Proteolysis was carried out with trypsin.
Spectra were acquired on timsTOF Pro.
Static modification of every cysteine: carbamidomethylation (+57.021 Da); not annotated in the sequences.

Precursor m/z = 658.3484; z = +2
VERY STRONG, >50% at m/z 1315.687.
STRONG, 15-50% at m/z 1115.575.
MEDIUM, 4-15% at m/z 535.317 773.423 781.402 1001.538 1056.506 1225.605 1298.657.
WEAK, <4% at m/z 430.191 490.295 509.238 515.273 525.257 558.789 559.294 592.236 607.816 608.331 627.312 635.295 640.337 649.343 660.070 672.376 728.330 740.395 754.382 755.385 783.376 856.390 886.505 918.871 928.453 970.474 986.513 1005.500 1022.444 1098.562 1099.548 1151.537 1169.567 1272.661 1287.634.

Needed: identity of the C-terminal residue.
K = lysine.

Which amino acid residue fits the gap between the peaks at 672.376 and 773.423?
With a residue mass of 101.048, threonine (T) matches the gap of 101.047.

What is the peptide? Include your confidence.
TVNDLTHFQLK
Conf.: 99%
Also possible: none found

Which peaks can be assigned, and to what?
430.19: b4, 525.26: b5-18, 535.32: y4, 607.82: y10^2+, 649.34: p-18^2+, 672.38: y5, 773.42: y6, 886.51: y7, 928.45: b8, 1001.54: y8, 1056.51: b9, 1098.56: y9-17, 1115.58: y9, 1169.57: b10, 1315.69: p

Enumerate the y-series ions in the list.
y4, y5, y6, y7, y8, y9 and y10.

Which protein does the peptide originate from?
Extracellular serine-rich protein (PDIGIT_LOCUS4173, A0A9W4UA33), residues 118 to 128.

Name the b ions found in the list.
b4, b8, b9 and b10.

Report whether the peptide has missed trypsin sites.
None present.